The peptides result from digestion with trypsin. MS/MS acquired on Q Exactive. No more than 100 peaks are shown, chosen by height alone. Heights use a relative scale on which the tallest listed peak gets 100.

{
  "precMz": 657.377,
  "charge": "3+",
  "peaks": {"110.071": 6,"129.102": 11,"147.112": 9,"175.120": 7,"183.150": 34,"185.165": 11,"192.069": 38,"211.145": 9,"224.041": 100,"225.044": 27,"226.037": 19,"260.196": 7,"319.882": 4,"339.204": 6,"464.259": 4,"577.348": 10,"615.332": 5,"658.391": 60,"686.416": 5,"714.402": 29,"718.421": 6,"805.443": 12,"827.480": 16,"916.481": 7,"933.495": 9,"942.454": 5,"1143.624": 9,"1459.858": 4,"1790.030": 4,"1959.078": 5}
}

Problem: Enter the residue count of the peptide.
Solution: The peptide is 18 residues long.

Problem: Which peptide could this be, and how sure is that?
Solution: IVNHLHIPIQSGSNTVLK
Estimated probability: 99%
Close rivals: n/a

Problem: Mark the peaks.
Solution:
110.071 → imm. H
129.102 → y_1-18
147.112 → y_1
185.165 → a_2
260.196 → y_2
339.204 → int PIQ
464.259 → b_4
577.348 → b_5
714.402 → b_6
718.421 → y_7
805.443 → y_8
827.480 → b_7
916.481 → y_9-17
933.495 → y_9
1143.624 → y_11